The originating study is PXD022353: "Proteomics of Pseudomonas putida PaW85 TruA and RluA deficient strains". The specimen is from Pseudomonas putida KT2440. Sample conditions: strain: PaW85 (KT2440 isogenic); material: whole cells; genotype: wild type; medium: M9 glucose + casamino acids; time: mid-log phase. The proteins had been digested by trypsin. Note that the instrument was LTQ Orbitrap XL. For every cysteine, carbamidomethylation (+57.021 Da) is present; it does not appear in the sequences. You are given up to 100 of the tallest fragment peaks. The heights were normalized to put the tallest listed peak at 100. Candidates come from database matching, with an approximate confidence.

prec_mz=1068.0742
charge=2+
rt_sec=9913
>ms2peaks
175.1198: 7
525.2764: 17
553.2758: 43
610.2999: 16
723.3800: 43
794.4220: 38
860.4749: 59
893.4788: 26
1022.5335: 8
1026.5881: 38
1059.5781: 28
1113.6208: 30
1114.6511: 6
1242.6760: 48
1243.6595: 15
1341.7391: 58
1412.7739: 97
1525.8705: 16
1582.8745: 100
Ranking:
  SQSLHGLAVESPQASLELIR [90%]
Modifications: none; Elemental formula: C92H155N27O31; Monoisotopic mass: 2134.1382 Da; Intensity explained: 97%; Cleavages seen: 9 of 19; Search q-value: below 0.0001; Protein match: Anthranilate phosphoribosyltransferase (trpD, Q88QR7); Position in protein: 259-278; Protein's organism: Pseudomonas putida; Residues whose order the peaks leave open: S1-L4, P12-I19
Labelled peaks:
m/z 175.1198: y1+ +R
m/z 1026.5881: y9+
m/z 1113.6208: y10+ +S
m/z 1242.6760: y11+ +E
m/z 1341.7391: y12+ +V
m/z 1412.7739: y13+ +A
m/z 1525.8705: y14+ +L
m/z 1582.8745: y15+ +G
m/z 860.4749: y16++ +H
m/z 553.2758: b5+
m/z 610.2999: b6+ +G
m/z 723.3800: b7+ +L
m/z 794.4220: b8+ +A
m/z 893.4788: b9+ +V
m/z 1022.5335: b10+ +E
m/z 525.2764: a5+
m/z 1059.5781: precursor-NH3++